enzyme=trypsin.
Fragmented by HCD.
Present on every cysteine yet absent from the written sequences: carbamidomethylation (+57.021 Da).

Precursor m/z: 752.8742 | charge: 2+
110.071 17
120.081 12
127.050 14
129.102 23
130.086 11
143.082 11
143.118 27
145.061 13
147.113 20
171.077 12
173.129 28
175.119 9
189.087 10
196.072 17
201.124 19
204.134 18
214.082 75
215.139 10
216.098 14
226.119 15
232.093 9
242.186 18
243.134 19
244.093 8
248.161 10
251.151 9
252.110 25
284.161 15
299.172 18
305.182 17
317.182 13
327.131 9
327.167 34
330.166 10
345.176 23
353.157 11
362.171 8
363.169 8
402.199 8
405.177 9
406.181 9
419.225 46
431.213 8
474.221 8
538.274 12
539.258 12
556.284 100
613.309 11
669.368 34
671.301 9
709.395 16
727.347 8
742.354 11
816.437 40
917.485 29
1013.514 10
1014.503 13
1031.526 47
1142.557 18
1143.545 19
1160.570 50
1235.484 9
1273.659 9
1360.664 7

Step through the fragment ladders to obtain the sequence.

The neutral mass calculated from the precursor m/z 752.8742 and charge 2+ is 1503.734 Da.

y-ion ladder, read starting at the C-terminus, from H2O plus a proton (19.018):
y1 147.113: +128.095 = K
y2 204.134: +57.021 = G
y3 305.182: +101.048 = T
y4 419.225: +114.043 = N
y5 556.284: +137.059 = H
y6 669.368: +113.084 = L/I
y7 816.437: +147.069 = F
y8 917.485: +101.048 = T
y9 1031.526: +114.041 = N
y10 1160.570: +129.044 = E
y11 1273.659: +113.089 = L/I
Whole peptide (MH+) minus the last y ion: 231.08 = possibly A + C(+57.02)

The b series is read from the N-terminus and starts from a proton (1.007):
b ion 145.061: +144.054 = possibly G + S
b ion 232.093: +87.032 = S
b ion 345.176: +113.083 = L/I
b ion 474.221: +129.045 = E

Partial sequence: (144.054 Da)SLENTFLHNTGK. Leu and Ile weigh the same, so both are written L.

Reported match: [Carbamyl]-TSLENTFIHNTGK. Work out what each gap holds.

The gap of 144.054 is [Carbamyl]-T, calculated 144.053.
Peptide mass: 1503.732 Da (calculated).

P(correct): 0.99
Interpreted peaks:
y5 556.284
b2-H2O 214.082
y10 1160.570
y9 1031.526
y4 419.225
y7 816.437
y6 669.368
b3-H2O 327.167
y8 917.485
internal-SL-CO 173.129
internal-HN 252.110
y1-H2O 129.102
b3 345.176
y1 147.113
y10-NH3 1143.545
internal-LE 243.134
internal-SL 201.124
y2 204.134
y10-H2O 1142.557
y3 305.182
imm. H 110.071
internal-NT 216.098
b1 145.061
y9-NH3 1014.503
a3 317.182
y5-H2O 538.274
y5-NH3 539.258
imm. F 120.081
y1-NH3 130.086
internal-HNT 353.157
internal-LE-CO 215.139
y9-H2O 1013.514
internal-SLE 330.166
b2 232.093
b6-H2O 671.301
internal-IH 251.151
y11 1273.659
y4-NH3 402.199
b4 474.221
internal-EN 244.093
internal-NTF 363.169